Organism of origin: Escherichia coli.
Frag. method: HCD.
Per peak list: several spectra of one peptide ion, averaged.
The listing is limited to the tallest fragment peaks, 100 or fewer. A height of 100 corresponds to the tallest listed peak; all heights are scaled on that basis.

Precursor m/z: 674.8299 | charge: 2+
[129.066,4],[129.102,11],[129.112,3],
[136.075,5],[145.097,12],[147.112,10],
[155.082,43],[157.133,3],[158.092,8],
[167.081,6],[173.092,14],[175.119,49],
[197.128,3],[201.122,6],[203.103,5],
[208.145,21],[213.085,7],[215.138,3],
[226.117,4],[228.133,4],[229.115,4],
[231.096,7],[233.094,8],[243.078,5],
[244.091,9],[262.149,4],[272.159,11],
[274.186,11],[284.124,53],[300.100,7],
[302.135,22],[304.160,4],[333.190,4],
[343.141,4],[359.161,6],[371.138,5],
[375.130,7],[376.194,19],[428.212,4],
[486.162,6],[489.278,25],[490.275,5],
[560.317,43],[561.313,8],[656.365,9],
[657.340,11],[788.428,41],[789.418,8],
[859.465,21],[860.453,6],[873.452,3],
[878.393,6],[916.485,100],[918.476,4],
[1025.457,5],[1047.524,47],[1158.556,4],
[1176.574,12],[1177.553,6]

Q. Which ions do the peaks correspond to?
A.
mz,ion
175.119,y1 +R
262.149,y2 +S
376.194,y3 +N
489.278,y4 +I
560.317,y5 +A
788.428,y7 +DL
859.465,y8 +A
916.485,y9 +G
1047.524,y10 +M
1176.574,y11 +E
173.092,b2 +AT
302.135,b3 +E
158.092,y1-17
1158.556,y11-18
155.082,b2-18
284.124,b3-18
145.097,a2
129.066,int GA
201.122,int DL-28
203.103,int TE-28
213.085,int TE-18
228.133,int IN
229.115,int DL
231.096,int TE
244.091,int GAD
375.130,int MGAD
129.112,Imm-R
490.275,y4 isotope
561.313,y5 isotope

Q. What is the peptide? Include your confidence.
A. ATEMGADLAINSR
Estimated confidence: secure

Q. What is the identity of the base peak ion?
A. m/z 916.485, ion y9, the last 9 residues (GADLAINSR), charge 1+.